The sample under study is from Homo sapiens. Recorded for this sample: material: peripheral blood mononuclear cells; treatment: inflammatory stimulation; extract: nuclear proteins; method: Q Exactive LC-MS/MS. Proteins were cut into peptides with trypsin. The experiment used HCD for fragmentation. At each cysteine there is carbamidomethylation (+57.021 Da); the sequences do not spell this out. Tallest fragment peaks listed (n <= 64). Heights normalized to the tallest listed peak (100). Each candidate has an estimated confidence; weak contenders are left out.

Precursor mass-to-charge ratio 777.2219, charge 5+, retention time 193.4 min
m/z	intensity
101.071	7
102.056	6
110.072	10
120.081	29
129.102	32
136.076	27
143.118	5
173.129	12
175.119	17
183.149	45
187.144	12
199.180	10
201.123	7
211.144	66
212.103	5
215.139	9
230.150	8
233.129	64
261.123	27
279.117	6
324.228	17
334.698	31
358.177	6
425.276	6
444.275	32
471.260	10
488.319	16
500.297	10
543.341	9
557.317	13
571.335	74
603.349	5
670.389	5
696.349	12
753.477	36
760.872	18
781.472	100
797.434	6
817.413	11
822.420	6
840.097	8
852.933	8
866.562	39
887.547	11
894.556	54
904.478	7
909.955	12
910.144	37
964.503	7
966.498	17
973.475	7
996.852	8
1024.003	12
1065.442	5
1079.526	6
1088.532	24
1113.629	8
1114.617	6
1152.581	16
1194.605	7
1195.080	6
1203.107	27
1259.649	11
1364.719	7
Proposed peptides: {"RFPVAPLIPYPLITKEDINAIEMEEDKRDLISR": 0.99}
Modifications: none; Molecular formula: C175H285N45O52S; Error: -0.8 ppm; Explained intensity: 87%; Bond coverage: 22 of 32; Residues whose order the peaks leave open: R1-V4, P11-L12, M23-D26, K27-R28, L30-S32
Matched peaks: immonium E 102.056, immonium F 120.081, immonium Y 136.076, int. IS-CO 173.129, y1 175.119, int. PL-CO 183.149, int. IT-CO 187.144, int. IS 201.123, int. PL 211.144, int. IT 215.139, int. TK 230.150, int. PY-CO 233.129, int. PY 261.123, int. PLI 324.228, b6++ 334.698, int. PYP 358.177, int. PLIT 425.276, y7++ 444.275, int. IPYP 471.260, y4 488.319, b4 500.297, a5 543.341, b5 571.335, y5 603.349, y11++ 696.349, a7 753.477, y12++ 760.872, b7 781.472, y13++ 817.413, y21+++ 840.097, y14++ 852.933, a8 866.562, y7 887.547, b8 894.556, y15++ 909.955, y23+++ 910.144, y24+++ 964.503, y16++ 966.498, y25+++ 996.852, y17++ 1024.003, y18-H2O++ 1079.526, y18++ 1088.532, y19++ 1152.581, y20++ 1203.107, y21++ 1259.649, y23++ 1364.719